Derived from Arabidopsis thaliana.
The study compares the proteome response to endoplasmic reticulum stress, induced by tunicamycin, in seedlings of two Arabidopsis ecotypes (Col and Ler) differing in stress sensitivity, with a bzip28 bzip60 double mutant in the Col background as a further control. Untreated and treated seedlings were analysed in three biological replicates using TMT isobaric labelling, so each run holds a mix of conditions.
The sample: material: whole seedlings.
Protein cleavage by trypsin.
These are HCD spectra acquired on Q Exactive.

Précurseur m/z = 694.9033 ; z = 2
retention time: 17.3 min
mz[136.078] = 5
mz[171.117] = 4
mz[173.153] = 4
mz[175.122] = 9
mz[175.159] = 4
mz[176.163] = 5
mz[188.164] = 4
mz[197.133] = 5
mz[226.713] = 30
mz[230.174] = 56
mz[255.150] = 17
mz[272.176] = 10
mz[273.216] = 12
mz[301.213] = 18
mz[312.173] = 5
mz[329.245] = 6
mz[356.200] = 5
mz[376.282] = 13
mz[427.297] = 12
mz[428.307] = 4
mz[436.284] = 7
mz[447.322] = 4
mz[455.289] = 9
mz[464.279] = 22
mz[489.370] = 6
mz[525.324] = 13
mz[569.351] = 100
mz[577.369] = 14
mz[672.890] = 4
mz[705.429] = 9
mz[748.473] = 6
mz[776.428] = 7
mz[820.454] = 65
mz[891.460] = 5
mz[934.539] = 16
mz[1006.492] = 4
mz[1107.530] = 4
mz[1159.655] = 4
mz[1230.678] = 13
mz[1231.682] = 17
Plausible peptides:
- [TMT6plex]-AYIQDPVTPR (confidence 99%)
Modifications: a TMT 6/10/11-plex tag on the N-terminus; Chemical formula: C60[13C]4H102N15[15N]O18; Matched intensity: 64%; Bonds covered: 7 of 9; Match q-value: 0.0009; Residues whose order the peaks leave open: P6-T8
Fragment assignments: 136.08: immonium Y; 175.12: y1; 197.13: internal PV; 230.17: intact tag; 255.15: y2-NH3; 272.18: y2; 273.22: a1; 301.21: b1; 356.20: y3-NH3; 436.28: a2; 464.28: b2; 569.35: y5; 577.37: b3; 705.43: b4; 820.45: b5